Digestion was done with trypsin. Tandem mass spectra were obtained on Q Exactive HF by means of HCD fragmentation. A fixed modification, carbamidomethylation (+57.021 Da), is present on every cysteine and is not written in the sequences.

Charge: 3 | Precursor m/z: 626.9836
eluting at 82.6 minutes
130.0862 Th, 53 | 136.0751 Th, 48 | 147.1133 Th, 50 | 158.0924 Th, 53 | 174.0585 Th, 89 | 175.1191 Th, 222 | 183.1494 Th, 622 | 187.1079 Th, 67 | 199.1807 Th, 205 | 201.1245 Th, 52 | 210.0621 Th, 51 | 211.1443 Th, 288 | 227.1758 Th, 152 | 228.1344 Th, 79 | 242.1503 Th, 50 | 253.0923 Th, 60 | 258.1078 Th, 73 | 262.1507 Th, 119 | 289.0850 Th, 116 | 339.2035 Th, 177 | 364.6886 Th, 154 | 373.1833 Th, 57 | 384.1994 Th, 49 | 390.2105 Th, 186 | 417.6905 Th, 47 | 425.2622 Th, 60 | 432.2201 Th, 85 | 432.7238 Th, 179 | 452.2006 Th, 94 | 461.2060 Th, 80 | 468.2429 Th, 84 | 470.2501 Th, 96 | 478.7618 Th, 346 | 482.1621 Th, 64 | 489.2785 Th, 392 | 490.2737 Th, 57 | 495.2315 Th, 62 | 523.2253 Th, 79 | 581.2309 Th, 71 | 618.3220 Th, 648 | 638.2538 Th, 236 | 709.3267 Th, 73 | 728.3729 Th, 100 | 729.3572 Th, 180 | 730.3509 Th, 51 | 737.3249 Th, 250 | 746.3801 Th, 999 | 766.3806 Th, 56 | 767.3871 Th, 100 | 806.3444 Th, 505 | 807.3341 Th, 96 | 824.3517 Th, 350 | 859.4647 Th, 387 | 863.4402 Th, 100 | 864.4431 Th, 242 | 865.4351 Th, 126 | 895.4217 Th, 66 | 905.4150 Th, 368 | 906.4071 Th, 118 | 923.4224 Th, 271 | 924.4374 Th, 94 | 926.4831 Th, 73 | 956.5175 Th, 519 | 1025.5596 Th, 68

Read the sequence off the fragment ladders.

For precursor m/z 626.9836 and charge 3+: neutral mass 1877.929 Da.

y series, reading in from the C-terminus, initial value water plus a proton (19.018):
y1 175.1191: +156.1013 = R
y2 262.1507: +87.0316 = S
y3 390.2105: +128.0598 = Q
y4 489.2785: +99.0680 = V
y5 618.3220: +129.0435 = E
y6 746.3801: +128.0581 = Q
y7 859.4647: +113.0846 = L/I
y8 956.5175: +97.0528 = P
Step from the last y ion to MH+: 922.42 = a stretch that the mass alone does not identify

Starting from a proton (1.007), the b series reads from the N-terminus:
b 523.2253: +522.2180 = a stretch that the mass alone does not identify
b 638.2538: +115.0285 = D
b 737.3249: +99.0711 = V
b 824.3517: +87.0268 = S
b 923.4224: +99.0707 = V

Putting the steps together: [gap 522.2180]DVSVPLQEVQSR. This is not a full sequence. Leu and Ile weigh the same, so both are written L.

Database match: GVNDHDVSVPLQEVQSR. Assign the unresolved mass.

Gap 522.2180 -> GVNDH (522.219)
Its calculated mass is 1877.923 Da, and the precursor gives 1877.929.

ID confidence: high
Annotation: 158.09 is y1-17, 175.12 is y1, 183.15 is internal PL-28, 187.11 is internal VS, 211.14 is internal PL, 228.13 is internal VQ, 242.15 is internal LQ, 253.09 is internal DH, 258.11 is internal QE, 262.15 is y2, 339.20 is internal PLQ, 364.69 is y6-18^2+, 373.18 is y3-17, 390.21 is y3, 468.24 is internal PLQE, 470.25 is y8-17^2+, 478.76 is y8^2+, 482.16 is internal NDHD, 489.28 is y4, 495.23 is a5, 523.23 is b5, 618.32 is y5, 638.25 is b6, 709.33 is a7, 728.37 is y6-18, 729.36 is y6-17, 737.32 is b7, 746.38 is y6, 806.34 is b8-18, 807.33 is b8-17, 824.35 is b8, 859.46 is y7, 895.42 is a9, 905.42 is b9-18, 923.42 is b9, 956.52 is y8